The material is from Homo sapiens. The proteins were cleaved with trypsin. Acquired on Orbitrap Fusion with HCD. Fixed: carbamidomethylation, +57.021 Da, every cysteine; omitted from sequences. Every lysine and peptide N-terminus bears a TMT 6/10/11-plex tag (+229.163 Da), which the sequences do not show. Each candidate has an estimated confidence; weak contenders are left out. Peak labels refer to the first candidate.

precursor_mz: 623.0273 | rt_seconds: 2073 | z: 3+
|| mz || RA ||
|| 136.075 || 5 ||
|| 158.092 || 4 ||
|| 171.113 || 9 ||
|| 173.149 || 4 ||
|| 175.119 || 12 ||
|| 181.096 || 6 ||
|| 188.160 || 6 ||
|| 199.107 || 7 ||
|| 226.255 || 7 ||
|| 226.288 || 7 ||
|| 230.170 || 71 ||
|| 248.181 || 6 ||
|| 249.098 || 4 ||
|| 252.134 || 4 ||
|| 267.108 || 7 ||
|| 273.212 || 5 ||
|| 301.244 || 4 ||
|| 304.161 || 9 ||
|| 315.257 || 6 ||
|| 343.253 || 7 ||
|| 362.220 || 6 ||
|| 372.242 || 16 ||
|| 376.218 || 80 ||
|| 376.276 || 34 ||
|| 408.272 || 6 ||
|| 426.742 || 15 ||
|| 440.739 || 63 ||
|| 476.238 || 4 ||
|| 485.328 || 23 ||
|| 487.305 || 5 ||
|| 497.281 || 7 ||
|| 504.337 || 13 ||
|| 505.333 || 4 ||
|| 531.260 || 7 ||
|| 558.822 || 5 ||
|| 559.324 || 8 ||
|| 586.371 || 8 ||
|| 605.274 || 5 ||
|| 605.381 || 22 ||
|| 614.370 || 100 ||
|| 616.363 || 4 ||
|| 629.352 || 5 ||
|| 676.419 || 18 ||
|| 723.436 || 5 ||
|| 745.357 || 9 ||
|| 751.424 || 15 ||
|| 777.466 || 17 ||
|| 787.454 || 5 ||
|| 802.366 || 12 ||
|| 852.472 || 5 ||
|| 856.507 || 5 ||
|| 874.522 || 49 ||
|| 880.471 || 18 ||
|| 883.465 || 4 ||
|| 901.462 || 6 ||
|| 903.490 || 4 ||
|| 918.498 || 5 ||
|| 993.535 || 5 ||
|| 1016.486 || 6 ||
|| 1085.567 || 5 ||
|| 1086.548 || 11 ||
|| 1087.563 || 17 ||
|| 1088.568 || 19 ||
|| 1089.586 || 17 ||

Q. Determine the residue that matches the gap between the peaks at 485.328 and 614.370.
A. The distance between the peaks is 129.042, which fits the residue mass of glutamate (E), 129.043.

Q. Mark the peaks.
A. y(1) +K = 376.276 | y(2) +Q = 504.337 | y(3) +T = 605.381 | y(4) +A = 676.419 | y(5) +T = 777.466 | y(6) +P = 874.522 | y(8)++ +EL = 558.822 | b(2) +AA = 372.242 | b(3) +I = 485.328 | b(4) +E = 614.370 | b(5) +H = 751.424 | b(5)++ = 376.218 | b(6) +E = 880.471 | b(6)++ = 440.739 | b(7)++ +L = 497.281 | y(2)-NH3 = 487.305 | y(6)-H2O = 856.507 | a(1) = 273.212 | a(4) = 586.371 | a(5) = 723.436 | a(6) = 852.472 | internal-PT-CO = 171.113 | internal-PT-H2O = 181.096 | internal-PT = 199.107 | internal-EH-H2O = 249.098 | internal-EH = 267.108 | whole tag = 230.170

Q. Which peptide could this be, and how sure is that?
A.
1) AAIEHELPTATQK, probability 99%

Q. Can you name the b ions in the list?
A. b2, b3, b4, b5, b6 and b7.

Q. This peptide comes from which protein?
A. Protein phosphatase 1 regulatory subunit 21 (PPP1R21, Q6ZMI0), residues 449 to 461.